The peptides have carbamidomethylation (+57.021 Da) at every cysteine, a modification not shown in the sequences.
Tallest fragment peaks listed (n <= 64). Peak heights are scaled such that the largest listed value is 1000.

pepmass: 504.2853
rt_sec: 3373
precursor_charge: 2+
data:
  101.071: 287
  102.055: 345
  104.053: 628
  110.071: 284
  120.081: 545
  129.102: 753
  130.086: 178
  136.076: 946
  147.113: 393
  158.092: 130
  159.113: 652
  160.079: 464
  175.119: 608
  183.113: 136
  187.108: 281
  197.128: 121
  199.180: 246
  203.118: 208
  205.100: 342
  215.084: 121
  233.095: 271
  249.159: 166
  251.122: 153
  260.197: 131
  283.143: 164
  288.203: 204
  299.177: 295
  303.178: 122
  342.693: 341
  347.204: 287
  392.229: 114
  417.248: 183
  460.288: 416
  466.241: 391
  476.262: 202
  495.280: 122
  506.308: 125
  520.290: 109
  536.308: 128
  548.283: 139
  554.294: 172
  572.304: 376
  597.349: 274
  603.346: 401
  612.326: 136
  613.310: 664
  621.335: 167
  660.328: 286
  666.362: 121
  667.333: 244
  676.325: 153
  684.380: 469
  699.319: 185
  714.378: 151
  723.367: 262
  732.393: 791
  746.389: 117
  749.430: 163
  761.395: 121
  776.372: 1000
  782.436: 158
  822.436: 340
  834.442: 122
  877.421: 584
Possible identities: {"[-17.0265]-QLVSHLTAR": "confident, 99%"}
Monoisotopic mass: 1006.5560 Da | Explained intensity: 21%
Fragment matches:
y1: 175.119
y6: 684.380
y4: 460.288
y6(2+): 342.693
y5(2+): 299.177
immonium Q: 101.071
y3: 347.204
immonium H: 110.071
y5: 597.349
b5: 548.283
y1-NH3: 158.092
precursor-H2O(2+): 495.280
a2: 197.128
y6-H2O: 666.362
y7(2+): 392.229
a5: 520.290
Another precursor seems to contribute: MTYFYGAR (2+, m/z 504.73): b2 233.095, y3 303.178, y4 466.241, y5 613.310, y6 776.372, y7 877.421

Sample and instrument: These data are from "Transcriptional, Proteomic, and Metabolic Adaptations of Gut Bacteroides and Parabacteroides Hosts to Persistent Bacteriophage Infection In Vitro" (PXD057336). The proteins were cleaved with trypsin. Mass spectrometer Orbitrap Exploris 480, fragmentation HCD.